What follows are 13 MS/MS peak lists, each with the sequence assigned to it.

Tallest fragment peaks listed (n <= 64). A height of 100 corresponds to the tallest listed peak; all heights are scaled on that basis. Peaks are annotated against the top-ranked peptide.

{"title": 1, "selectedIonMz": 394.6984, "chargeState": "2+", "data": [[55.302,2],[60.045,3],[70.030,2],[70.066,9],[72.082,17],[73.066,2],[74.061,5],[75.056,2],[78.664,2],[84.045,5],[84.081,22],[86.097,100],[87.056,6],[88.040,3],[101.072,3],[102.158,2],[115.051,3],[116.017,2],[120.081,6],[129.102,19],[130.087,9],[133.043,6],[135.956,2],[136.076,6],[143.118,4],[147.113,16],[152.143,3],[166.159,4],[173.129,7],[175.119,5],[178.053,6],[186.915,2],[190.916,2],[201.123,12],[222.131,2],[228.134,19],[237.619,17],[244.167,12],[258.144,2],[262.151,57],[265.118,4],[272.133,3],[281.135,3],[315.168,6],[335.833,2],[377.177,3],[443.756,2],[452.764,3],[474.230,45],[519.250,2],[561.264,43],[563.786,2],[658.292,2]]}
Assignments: 175.119 [y1 +R]; 262.151 [y2 +S]; 377.177 [y3 +D]; 474.230 [y4 +P]; 237.619 [y4²⁺]; 561.264 [y5 +S]; 281.135 [y5²⁺]; 115.051 [b2 +GG]; 228.134 [b3 +L]; 315.168 [b4 +S]; 272.133 [y5-H2O²⁺]; 87.056 [a2]; 173.129 [int LS-CO]; 201.123 [int LS]; 258.144 [int GLS]; 60.045 [immonium S]; 70.066 [immonium P]; 86.097 [immonium L/I]; 88.040 [immonium D]
Shortlist:
- GGLSPDSR: 0.99
Intensity explained: 66%
Cleavages seen: 6 of 7
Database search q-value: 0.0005

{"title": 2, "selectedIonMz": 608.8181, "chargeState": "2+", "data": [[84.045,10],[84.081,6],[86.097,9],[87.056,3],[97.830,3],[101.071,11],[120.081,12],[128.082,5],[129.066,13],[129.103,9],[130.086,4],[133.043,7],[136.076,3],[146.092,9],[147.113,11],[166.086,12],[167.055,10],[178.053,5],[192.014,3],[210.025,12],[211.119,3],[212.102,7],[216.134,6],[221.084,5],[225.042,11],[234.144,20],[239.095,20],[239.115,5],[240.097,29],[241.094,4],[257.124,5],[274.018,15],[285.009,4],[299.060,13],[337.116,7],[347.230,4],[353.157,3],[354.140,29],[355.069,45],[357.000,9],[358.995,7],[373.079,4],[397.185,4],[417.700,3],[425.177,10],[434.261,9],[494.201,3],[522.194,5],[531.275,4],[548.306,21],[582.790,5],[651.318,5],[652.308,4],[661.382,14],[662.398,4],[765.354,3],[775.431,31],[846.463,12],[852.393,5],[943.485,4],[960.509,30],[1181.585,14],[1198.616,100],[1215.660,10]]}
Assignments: 147.113 [y1 +K]; 234.144 [y2 +S]; 347.230 [y3 +L]; 434.261 [y4 +S]; 548.306 [y5 +N]; 661.382 [y6 +I]; 775.431 [y7 +N]; 846.463 [y8 +A]; 960.509 [y9 +N]; 257.124 [b2 +QQ]; 129.103 [y1-H2O]; 130.086 [y1-NH3]; 216.134 [y2-H2O]; 531.275 [y5-NH3]; 943.485 [y9-NH3]; 239.115 [b2-H2O]; 240.097 [b2-NH3]; 353.157 [b3-H2O]; 354.140 [b3-NH3]; 425.177 [b4-NH3]; 651.318 [b6-H2O]; 652.308 [b6-NH3]; 765.354 [b7-H2O]; 852.393 [b8-H2O]; 101.071 [a1]; 84.045 [immonium Q-NH3]; 84.081 [immonium K-NH3]; 86.097 [immonium L/I]; 87.056 [immonium N]
Shortlist:
- QQNANINSLSK: 0.99
Intensity explained: 44%
Cleavages seen: 9 of 10
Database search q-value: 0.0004

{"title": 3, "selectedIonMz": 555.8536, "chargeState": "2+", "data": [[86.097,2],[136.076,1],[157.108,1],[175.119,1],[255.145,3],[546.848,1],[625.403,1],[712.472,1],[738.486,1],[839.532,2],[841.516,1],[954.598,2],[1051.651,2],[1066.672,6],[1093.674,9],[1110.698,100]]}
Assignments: 175.119 [y1 +R]; 712.472 [y6]; 841.516 [y7 +E]; 954.598 [y8 +I]; 625.403 [b5]; 738.486 [b6 +L]; 839.532 [b7 +T]; 157.108 [y1-H2O]; 255.145 [y2-NH3]; 546.848 [prec-H2O²⁺]; 1110.698 [prec]; 86.097 [immonium L/I]
Shortlist:
- RIEIILTPR: 0.90
Intensity explained: 86%
Cleavages seen: 7 of 8
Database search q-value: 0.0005

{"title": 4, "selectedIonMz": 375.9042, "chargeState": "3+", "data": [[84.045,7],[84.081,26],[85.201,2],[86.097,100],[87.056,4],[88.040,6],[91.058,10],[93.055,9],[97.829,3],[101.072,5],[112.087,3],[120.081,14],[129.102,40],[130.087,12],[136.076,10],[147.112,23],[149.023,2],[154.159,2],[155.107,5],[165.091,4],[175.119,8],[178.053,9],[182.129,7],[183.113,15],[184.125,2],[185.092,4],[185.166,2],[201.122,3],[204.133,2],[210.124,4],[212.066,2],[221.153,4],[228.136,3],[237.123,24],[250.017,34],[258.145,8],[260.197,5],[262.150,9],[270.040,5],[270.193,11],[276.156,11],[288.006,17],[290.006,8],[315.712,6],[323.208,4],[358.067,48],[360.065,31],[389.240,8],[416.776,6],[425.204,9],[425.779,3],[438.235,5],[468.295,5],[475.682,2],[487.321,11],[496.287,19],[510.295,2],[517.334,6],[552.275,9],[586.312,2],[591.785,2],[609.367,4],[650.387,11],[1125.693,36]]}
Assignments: 147.112 [y1 +K]; 276.156 [y2 +E]; 389.240 [y3 +L]; 517.334 [y4 +K]; 315.712 [y5²⁺ +L]; 270.193 [b2 +RL]; 184.125 [b3²⁺ +P]; 496.287 [b4 +E]; 609.367 [b5 +L]; 425.779 [b7²⁺ +KL]; 129.102 [y1-H2O]; 130.087 [y1-NH3]; 258.145 [y2-H2O]; 175.119 [b3-H2O²⁺]; 416.776 [b7-H2O²⁺]; 468.295 [a4]; 1125.693 [prec]; 84.045 [immonium E-H2O]; 84.081 [immonium K-NH3]; 86.097 [immonium L/I]; 112.087 [immonium R-NH3]
Shortlist:
- RLPELKLEK: 0.99
Intensity explained: 48%
Cleavages seen: 7 of 8
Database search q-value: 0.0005

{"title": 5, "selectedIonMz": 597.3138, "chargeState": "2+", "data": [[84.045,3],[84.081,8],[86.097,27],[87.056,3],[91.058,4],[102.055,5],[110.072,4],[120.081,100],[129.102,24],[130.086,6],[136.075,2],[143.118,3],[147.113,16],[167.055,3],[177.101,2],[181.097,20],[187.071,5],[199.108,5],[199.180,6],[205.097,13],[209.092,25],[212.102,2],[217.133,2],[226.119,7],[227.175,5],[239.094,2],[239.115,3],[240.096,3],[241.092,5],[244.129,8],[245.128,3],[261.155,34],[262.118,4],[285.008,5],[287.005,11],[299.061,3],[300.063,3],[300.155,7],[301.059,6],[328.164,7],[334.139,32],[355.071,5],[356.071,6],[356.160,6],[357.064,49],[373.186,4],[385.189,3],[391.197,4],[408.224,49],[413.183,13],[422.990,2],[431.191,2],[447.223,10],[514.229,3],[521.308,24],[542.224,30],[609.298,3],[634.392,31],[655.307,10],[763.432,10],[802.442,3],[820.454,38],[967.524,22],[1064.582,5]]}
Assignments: 147.113 [y1 +K]; 261.155 [y2 +N]; 408.224 [y3 +F]; 521.308 [y4 +I]; 634.392 [y5 +L]; 763.432 [y6 +E]; 820.454 [y7 +G]; 967.524 [y8 +F]; 1064.582 [y9 +P]; 431.191 [b4]; 129.102 [y1-H2O]; 130.086 [y1-NH3]; 244.129 [y2-NH3]; 391.197 [y3-NH3]; 802.442 [y7-H2O]; 209.092 [b2-H2O]; 356.160 [b3-H2O]; 413.183 [b4-H2O]; 542.224 [b5-H2O]; 655.307 [b6-H2O]; 102.055 [a1]; 199.108 [a2]; 177.101 [int FG-CO]; 187.071 [int GE]; 199.180 [int LI-CO]; 205.097 [int FG]; 217.133 [int PF-CO]; 227.175 [int LI]; 245.128 [int PF]; 262.118 [int FN]; 300.155 [int GEL]; 334.139 [int FGE]; 447.223 [int FGEL]; 84.045 [immonium E-H2O]; 84.081 [immonium K-NH3]; 86.097 [immonium L/I]; 87.056 [immonium N]; 120.081 [immonium F]
Shortlist:
- EPFGELIFNK: 0.99
Intensity explained: 78%
Cleavages seen: 9 of 9
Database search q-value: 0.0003

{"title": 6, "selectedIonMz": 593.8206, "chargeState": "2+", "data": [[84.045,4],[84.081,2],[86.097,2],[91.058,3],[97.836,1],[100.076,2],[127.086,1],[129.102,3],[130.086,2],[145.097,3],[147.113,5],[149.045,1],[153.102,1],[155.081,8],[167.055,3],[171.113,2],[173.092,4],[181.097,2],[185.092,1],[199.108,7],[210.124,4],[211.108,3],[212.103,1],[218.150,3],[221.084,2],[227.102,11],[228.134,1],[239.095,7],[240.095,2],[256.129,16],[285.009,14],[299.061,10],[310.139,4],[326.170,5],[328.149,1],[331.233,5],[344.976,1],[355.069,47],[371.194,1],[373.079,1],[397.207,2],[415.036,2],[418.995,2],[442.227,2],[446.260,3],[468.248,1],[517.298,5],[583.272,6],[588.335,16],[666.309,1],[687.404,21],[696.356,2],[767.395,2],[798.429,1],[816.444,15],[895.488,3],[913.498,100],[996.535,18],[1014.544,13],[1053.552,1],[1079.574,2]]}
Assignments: 147.113 [y1 +K]; 218.150 [y2 +A]; 331.233 [y3 +L]; 446.260 [y4 +D]; 517.298 [y5 +A]; 588.335 [y6 +A]; 687.404 [y7 +V]; 816.444 [y8 +E]; 913.498 [y9 +P]; 1014.544 [y10 +T]; 173.092 [b2 +AT]; 371.194 [b4 +TP]; 129.102 [y1-H2O]; 130.086 [y1-NH3]; 798.429 [y8-H2O]; 895.488 [y9-H2O]; 996.535 [y10-H2O]; 155.081 [b2-H2O]; 256.129 [b3-H2O]; 145.097 [a2]; 171.113 [int VA]; 181.097 [int TP-H2O]; 199.108 [int TP]; 227.102 [int PE]; 310.139 [int TPE-H2O]; 326.170 [int PEV]; 328.149 [int TPE]; 397.207 [int PEVA]; 468.248 [int PEVAA]; 583.272 [int PEVAAD]; 84.045 [immonium E-H2O]; 84.081 [immonium K-NH3]; 86.097 [immonium L/I]
Shortlist:
- ATTPEVAADLAK: 0.99
Intensity explained: 71%
Cleavages seen: 10 of 11
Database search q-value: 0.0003

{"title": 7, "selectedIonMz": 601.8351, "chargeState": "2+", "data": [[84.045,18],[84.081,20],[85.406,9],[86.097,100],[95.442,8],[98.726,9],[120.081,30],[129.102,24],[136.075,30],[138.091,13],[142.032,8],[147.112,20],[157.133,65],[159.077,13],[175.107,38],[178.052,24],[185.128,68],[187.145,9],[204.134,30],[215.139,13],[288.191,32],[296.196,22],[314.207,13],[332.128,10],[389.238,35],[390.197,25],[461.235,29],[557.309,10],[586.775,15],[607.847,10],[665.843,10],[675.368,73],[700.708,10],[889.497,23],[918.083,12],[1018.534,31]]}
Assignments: 147.112 [y1 +K]; 204.134 [y2 +G]; 390.197 [y4 +GE]; 461.235 [y5 +A]; 675.368 [y7 +TI]; 889.497 [y9 +TI]; 1018.534 [y10 +E]; 185.128 [b2 +AL]; 129.102 [y1-H2O]; 557.309 [y11-H2O²⁺]; 157.133 [a2]; 187.145 [int TI-CO]; 215.139 [int TI]; 84.045 [immonium E-H2O]; 84.081 [immonium K-NH3]; 86.097 [immonium L/I]
Shortlist:
- ALETITIAGEGK: 0.99
Intensity explained: 61%
Cleavages seen: 7 of 11
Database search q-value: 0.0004

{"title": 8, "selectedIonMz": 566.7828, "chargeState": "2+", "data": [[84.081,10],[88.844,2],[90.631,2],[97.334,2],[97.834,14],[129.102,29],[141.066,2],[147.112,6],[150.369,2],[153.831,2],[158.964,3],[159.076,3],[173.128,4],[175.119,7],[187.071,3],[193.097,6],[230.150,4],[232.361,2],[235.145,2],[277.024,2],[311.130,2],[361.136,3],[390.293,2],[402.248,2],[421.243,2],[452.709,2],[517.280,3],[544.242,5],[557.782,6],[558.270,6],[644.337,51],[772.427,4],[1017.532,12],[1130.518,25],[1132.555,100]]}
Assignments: 175.119 [y1 +R]; 644.337 [y6]; 772.427 [y7 +K]; 1017.532 [y10 +SGT]; 361.136 [b4]; 557.782 [prec-H2O²⁺]; 558.270 [prec-NH3²⁺]; 1132.555 [prec]; 84.081 [immonium K-NH3]
Shortlist:
- DSGTKPTAAER: 0.90
Intensity explained: 60%
Cleavages seen: 4 of 10
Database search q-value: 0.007

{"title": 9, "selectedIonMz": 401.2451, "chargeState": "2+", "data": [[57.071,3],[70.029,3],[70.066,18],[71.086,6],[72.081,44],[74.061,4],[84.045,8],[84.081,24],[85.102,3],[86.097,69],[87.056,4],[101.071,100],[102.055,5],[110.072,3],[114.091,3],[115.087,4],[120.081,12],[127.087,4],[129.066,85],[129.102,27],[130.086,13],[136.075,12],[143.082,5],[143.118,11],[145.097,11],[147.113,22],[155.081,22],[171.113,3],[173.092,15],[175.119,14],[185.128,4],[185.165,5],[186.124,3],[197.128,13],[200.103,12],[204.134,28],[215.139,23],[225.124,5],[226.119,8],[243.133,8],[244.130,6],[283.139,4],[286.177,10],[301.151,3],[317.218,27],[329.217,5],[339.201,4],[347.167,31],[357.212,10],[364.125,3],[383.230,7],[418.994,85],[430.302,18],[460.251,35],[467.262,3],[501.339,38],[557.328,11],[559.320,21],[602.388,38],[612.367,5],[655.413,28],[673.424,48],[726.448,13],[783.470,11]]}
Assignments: 147.113 [y1 +K]; 204.134 [y2 +G]; 317.218 [y3 +L]; 430.302 [y4 +L]; 501.339 [y5 +A]; 602.388 [y6 +T]; 673.424 [y7 +A]; 129.066 [b2 +GA]; 200.103 [b3 +A]; 301.151 [b4 +T]; 129.102 [y1-H2O]; 130.086 [y1-NH3]; 186.124 [y2-H2O]; 655.413 [y7-H2O]; 726.448 [y8-H2O]; 283.139 [b4-H2O]; 467.262 [b6-H2O]; 101.071 [a2]; 115.087 [int AA-CO]; 143.082 [int AA]; 143.118 [int LG-CO]; 145.097 [int AT-CO]; 155.081 [int AT-H2O]; 171.113 [int LG]; 173.092 [int AT]; 185.128 [int AL]; 226.119 [int AAT-H2O]; 244.130 [int AAT]; 286.177 [int TAL]; 357.212 [int ATAL]; 74.061 [immonium T]; 84.081 [immonium K-NH3]; 86.097 [immonium L/I]
Shortlist:
- GAATALLGK: 0.99
Intensity explained: 63%
Cleavages seen: 7 of 8
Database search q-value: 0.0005

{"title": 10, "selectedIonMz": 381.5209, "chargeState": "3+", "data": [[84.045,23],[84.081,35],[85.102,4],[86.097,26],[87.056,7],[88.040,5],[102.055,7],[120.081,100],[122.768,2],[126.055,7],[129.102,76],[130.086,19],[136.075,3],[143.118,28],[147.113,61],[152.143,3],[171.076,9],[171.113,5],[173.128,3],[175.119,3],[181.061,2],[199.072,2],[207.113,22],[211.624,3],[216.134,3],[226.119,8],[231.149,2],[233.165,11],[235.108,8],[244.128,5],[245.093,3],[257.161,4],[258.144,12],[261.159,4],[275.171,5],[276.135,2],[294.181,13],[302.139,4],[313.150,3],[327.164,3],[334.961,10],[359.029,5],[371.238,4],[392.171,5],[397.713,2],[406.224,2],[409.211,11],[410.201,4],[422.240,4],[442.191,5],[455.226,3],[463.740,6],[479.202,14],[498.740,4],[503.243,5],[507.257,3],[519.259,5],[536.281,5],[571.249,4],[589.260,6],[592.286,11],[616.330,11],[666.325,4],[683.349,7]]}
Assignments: 147.113 [y1 +K]; 275.171 [y2 +Q]; 422.240 [y3 +F]; 211.624 [y3²⁺]; 536.281 [y4 +N]; 683.349 [y5 +F]; 406.224 [y6²⁺ +K]; 463.740 [y7²⁺ +D]; 507.257 [y8²⁺ +S]; 129.102 [y1-H2O]; 130.086 [y1-NH3]; 257.161 [y2-H2O]; 258.144 [y2-NH3]; 519.259 [y4-NH3]; 666.325 [y5-NH3]; 397.713 [y6-NH3²⁺]; 455.226 [y7-NH3²⁺]; 498.740 [y8-NH3²⁺]; 199.072 [b2-H2O]; 442.191 [b4-H2O]; 589.260 [b5-H2O]; 102.055 [a1]; 84.045 [immonium E-H2O]; 84.081 [immonium K-NH3]; 87.056 [immonium N]; 88.040 [immonium D]; 120.081 [immonium F]
Shortlist:
- ESDKFNFQK: 0.99
Intensity explained: 61%
Cleavages seen: 8 of 8
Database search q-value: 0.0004

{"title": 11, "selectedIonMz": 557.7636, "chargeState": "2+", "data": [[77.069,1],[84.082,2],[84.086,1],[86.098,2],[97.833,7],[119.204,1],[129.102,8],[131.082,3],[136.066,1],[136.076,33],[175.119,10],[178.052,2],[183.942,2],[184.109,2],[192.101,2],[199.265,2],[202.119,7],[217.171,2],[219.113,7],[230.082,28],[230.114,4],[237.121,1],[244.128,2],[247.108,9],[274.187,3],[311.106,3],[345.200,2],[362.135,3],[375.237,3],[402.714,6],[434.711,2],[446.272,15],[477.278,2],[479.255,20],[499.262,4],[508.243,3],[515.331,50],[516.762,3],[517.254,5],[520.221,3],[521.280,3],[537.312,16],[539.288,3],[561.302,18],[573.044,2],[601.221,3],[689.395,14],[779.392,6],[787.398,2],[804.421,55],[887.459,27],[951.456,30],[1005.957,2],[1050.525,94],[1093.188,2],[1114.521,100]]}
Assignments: 175.119 [y1 +R]; 274.187 [y2 +V]; 375.237 [y3 +T]; 446.272 [y4 +A]; 561.302 [y5 +D]; 689.395 [y6 +K]; 345.200 [y6²⁺]; 804.421 [y7 +D]; 402.714 [y7²⁺]; 951.456 [y8 +M(ox)]; 311.106 [b2 +YM(ox)]; 787.398 [y7-NH3]; 887.459 [y8-CH4SO]; 247.108 [b2-CH4SO]; 362.135 [b6-NH3²⁺]; 1114.521 [prec]; 84.082 [immonium K-NH3]; 136.076 [immonium Y]
Shortlist:
- YM(ox)DKDATVR: 0.99
Intensity explained: 52%
Cleavages seen: 8 of 8
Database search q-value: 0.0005

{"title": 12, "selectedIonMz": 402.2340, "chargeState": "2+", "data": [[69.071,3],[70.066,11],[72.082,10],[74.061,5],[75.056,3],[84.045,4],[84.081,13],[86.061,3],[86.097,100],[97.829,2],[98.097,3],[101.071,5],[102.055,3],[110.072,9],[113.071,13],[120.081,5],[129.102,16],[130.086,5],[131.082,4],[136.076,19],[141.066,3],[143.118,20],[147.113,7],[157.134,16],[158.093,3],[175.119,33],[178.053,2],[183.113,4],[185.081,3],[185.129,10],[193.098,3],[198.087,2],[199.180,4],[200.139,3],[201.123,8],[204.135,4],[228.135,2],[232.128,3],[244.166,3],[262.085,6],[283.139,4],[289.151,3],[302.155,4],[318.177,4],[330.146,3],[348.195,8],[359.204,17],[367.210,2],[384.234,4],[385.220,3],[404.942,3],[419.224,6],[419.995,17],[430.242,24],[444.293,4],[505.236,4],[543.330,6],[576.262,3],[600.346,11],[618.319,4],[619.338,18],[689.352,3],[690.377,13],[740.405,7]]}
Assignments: 147.113 [y1 +K]; 204.135 [y2 +G]; 318.177 [y3 +N]; 419.224 [y4 +T]; 619.338 [y6 +IS]; 690.377 [y7 +A]; 185.129 [b2 +IA]; 129.102 [y1-H2O]; 130.086 [y1-NH3]; 157.134 [a2]; 74.061 [immonium T]; 84.081 [immonium K-NH3]; 86.097 [immonium L/I]
Shortlist:
- IAISTNGK: 0.99
Intensity explained: 39%
Cleavages seen: 6 of 7
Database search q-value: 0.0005

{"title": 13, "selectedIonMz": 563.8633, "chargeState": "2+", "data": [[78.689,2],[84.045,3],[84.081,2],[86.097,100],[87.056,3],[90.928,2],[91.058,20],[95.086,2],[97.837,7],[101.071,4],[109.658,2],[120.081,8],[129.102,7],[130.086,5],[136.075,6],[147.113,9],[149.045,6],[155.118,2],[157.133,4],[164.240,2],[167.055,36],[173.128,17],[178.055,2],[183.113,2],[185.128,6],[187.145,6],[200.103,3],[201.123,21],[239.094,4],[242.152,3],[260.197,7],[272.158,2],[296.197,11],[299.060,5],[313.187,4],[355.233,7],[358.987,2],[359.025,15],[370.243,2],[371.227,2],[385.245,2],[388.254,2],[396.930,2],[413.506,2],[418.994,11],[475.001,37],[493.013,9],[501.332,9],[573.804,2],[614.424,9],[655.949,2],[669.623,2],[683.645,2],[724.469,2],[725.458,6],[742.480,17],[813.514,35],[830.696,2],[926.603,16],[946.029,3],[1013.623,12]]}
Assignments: 147.113 [y1 +K]; 260.197 [y2 +L]; 388.254 [y3 +Q]; 501.332 [y4 +L]; 614.424 [y5 +L]; 742.480 [y6 +Q]; 813.514 [y7 +A]; 926.603 [y8 +L]; 1013.623 [y9 +S]; 201.123 [b2 +LS]; 385.245 [b4 +LA]; 129.102 [y1-H2O]; 130.086 [y1-NH3]; 370.243 [y3-H2O]; 371.227 [y3-NH3]; 725.458 [y6-NH3]; 183.113 [b2-H2O]; 296.197 [b3-H2O]; 173.128 [a2]; 157.133 [int LA-CO]; 185.128 [int LA]; 200.103 [int AQ]; 242.152 [int QL]; 272.158 [int SLA]; 313.187 [int LAQ]; 355.233 [int QLL]; 84.045 [immonium Q-NH3]; 84.081 [immonium K-NH3]; 86.097 [immonium L/I]; 101.071 [immonium Q]
Shortlist:
- LSLAQLLQLK: 0.99
Intensity explained: 61%
Cleavages seen: 9 of 9
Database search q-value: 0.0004

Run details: The sample was prepared from Flavobacterium johnsoniae. Protein cleavage by trypsin. Instrument for these spectra: Q Exactive Plus. Peaks come from MaxQuant's processed lists, in which most multiply charged fragments are given as 1+.